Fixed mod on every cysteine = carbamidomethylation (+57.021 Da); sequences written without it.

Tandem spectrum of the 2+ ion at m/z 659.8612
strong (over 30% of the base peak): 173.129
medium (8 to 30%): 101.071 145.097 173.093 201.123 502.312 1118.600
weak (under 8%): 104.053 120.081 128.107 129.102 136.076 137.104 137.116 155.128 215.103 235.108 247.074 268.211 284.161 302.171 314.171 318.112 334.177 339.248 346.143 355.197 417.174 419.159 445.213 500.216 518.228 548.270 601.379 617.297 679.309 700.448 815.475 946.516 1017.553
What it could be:
1. TVTAMDVVYALK[+8.0142] (very high)
Mods: a heavy SILAC label on K12
Formula: C53[13C]6H99N11[15N]2O18S
Mass error: -1.2 ppm
Intensity explained: 87%
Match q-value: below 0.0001
From protein: Histone H4 (H4C1, P62805)
Position in protein: 81-92
Protein's organism: Homo sapiens
Order taken from the database: T1-V2
Annotation: 104.053 [imm M] | 136.076 [imm Y] | 137.116 [y_1-H2O] | 145.097 [internal TA-CO] | 155.128 [y_1] | 173.093 [internal TA] | 173.129 [a_2] | 201.123 [b_2] | 215.103 [internal DV] | 235.108 [internal YA] | 247.074 [internal MD] | 268.211 [y_2] | 284.161 [b_3-H2O] | 302.171 [b_3] | 314.171 [internal DVV] | 318.112 [internal AMD] | 334.177 [internal VYA] | 339.248 [y_3] | 346.143 [internal MDV] | 355.197 [b_4-H2O] | 419.159 [internal TAMD] | 445.213 [internal MDVV] | 502.312 [y_4] | 601.379 [y_5] | 700.448 [y_6] | 815.475 [y_7] | 946.516 [y_8] | 1017.553 [y_9] | 1118.600 [y_10]

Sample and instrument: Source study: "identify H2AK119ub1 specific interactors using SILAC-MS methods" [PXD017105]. organism=Homo sapiens. Recorded for this sample: strain: HEK293T; material: nuclear extract pull-down; extract: mononucleosome pull-down, in-gel digest; bait: H2AK119ub1 mononucleosome and unmodified H2A mononucleosome mixed. For digestion, trypsin was used. Which instrument and fragmentation? Q Exactive and HCD.